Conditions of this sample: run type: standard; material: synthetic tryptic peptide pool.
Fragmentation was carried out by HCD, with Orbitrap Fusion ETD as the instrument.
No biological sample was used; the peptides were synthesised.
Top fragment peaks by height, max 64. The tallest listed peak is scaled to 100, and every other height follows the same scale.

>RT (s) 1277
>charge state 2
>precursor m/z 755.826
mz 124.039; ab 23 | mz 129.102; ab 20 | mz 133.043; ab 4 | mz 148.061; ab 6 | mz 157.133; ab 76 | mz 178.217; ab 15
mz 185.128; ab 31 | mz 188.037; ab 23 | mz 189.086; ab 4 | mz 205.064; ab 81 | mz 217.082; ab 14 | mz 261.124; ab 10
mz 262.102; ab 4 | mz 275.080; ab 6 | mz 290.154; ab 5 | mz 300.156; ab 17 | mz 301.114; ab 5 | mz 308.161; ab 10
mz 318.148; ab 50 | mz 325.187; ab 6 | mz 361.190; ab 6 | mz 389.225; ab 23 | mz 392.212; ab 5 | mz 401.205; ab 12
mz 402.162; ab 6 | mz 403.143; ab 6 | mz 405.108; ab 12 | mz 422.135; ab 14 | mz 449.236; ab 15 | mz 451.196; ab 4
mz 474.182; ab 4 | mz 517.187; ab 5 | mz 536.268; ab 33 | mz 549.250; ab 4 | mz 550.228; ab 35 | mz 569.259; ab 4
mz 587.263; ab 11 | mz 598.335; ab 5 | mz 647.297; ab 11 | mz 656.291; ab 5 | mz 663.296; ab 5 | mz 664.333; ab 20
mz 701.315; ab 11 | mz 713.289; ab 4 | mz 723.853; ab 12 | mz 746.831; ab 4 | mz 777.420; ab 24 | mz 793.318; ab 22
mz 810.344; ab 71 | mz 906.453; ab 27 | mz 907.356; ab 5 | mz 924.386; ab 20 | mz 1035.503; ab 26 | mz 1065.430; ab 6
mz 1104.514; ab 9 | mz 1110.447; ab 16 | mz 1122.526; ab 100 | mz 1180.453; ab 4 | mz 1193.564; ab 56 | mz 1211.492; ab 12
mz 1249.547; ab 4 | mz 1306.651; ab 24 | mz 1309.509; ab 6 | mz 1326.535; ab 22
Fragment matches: y1 +E (148.061); y2 +N (262.102); y3 +C[Carbamidomethyl] (422.135); y4 +K (550.228); y5 +Y (713.289); y6 +P (810.344); y7 +N (924.386); y9 +GE (1110.447); y10 +T (1211.492); y11 +D (1326.535); b2 +AI (185.128); b3 +D (300.156); b4 +T (401.205); b6 +GE (587.263); b7 +N (701.315); b11 (1249.547); y3-NH3 (405.108); y6-NH3 (793.318); y7-NH3 (907.356); y11-NH3 (1309.509); b6-H2O (569.259); b10-H2O++ (536.268); a2 (157.133); p-H2O++ (746.831); internal GEN (301.114); internal TGEN (402.162); internal DTGE (403.143); internal PYKC[Carbamidomethyl] (549.250); internal PYKC[Carbamidomethyl]N (663.296); C(cam) immonium (133.043)
Sequence: AIDTGENPYKC[Carbamidomethyl]NE
Reliability: secure
Elemental formula: C62H95N17O25S | Monoisotopic mass: 1509.6406 Da | Matched intensity: 42% | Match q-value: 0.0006 | Neutral mass: 1509.637 Da | Peptide ends: one end was not made by the enzyme | Residues the ladder does not order: A1-I2, G5-E6